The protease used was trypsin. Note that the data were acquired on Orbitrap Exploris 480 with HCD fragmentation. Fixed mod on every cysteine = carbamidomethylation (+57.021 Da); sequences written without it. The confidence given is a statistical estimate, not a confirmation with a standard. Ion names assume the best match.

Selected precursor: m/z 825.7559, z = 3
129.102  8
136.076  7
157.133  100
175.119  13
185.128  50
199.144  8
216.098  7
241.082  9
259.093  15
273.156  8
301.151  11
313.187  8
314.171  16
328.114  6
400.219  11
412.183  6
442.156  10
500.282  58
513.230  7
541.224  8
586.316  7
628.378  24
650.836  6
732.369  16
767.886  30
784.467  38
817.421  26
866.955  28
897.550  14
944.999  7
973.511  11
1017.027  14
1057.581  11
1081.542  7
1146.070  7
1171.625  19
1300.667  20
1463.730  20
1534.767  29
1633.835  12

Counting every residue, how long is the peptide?
23 residues.

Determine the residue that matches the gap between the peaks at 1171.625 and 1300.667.
The residue matching the gap of 129.042 is glutamate (E), residue mass 129.043.

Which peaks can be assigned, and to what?
Y immonium 136.076, a2 157.133, y1 175.119, b2 185.128, int. VV 199.144, int. EE-H2O 241.082, int. EE 259.093, int. SGGV 301.151, int. GGVV 313.187, b3 314.171, y4 500.282, y10++ 586.316, y5 628.378, y11++ 650.836, y12++ 732.369, y13++ 767.886, y7 784.467, y14++ 817.421, y15++ 866.955, y8 897.550, y17++ 944.999, y18++ 973.511, y19++ 1017.027, y9 1057.581, y20++ 1081.542, y21++ 1146.070, y10 1171.625, y11 1300.667, y12 1463.730, y13 1534.767, y14 1633.835

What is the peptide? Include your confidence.
AIEESGGVVVAYENCIGVKPVER
Probability: 99%